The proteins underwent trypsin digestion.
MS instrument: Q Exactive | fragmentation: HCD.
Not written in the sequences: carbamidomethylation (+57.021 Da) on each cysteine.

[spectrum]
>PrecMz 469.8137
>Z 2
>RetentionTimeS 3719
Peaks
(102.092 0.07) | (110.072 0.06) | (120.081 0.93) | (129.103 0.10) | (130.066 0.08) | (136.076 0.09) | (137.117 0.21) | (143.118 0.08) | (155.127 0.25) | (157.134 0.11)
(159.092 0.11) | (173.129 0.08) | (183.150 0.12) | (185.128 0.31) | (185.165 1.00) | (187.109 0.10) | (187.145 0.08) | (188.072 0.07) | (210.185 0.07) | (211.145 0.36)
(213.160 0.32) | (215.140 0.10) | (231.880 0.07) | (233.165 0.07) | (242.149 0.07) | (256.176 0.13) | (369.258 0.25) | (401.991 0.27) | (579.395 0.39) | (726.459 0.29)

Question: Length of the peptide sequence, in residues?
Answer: 8 residues in total.

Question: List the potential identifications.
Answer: VLFPLLTK(+8.01)
Conf.: confident
Other possibilities: none

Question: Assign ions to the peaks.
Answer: Imm-F at 120.081; y(1)-H2O at 137.117; y(1) at 155.127; int PL-CO at 183.150; a(2) at 185.165; int LT-CO at 187.145; int PL at 211.145; b(2) at 213.160; int LT at 215.140; y(4)-NH3++ at 233.165; y(2) at 256.176; y(3) at 369.258; y(5) at 579.395; y(6) at 726.459

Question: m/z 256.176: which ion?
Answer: m/z 256.176 is labelled y(2), which refers to the last 2 residues (TK), charge 1+.